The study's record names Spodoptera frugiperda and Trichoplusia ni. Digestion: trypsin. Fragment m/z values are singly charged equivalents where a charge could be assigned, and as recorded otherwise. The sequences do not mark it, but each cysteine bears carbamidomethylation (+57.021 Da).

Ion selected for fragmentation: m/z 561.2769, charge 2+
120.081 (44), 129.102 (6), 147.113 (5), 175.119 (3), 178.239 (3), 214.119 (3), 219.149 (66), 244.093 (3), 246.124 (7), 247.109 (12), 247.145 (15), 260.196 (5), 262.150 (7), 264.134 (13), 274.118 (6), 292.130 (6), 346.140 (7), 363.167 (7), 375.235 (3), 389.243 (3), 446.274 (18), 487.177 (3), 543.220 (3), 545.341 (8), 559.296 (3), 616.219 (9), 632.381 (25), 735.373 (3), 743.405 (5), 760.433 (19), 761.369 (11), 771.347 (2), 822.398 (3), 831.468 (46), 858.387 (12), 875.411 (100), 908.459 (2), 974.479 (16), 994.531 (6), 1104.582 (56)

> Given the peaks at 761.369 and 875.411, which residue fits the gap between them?
Subtraction gives 114.042, which matches the residue mass of asparagine (N) (114.043).

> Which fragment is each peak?
147.113 y1 +K
260.196 y2 +L
389.243 y3 +E
761.369 y6 +ENE
875.411 y7 +N
974.479 y8 +V
247.145 b2 +FV
129.102 y1-H2O
858.387 y7-NH3
219.149 a2
214.119 int VN
244.093 int NE
487.177 int NENE
120.081 imm F

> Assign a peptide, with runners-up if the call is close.
FVNENEELK
ID confidence: almost certain

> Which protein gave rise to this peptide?
SFRICE_001005 (SFRICE_001005, A0A2H1W092, Spodoptera frugiperda), residues 39 to 47 (shared; other genes: 2).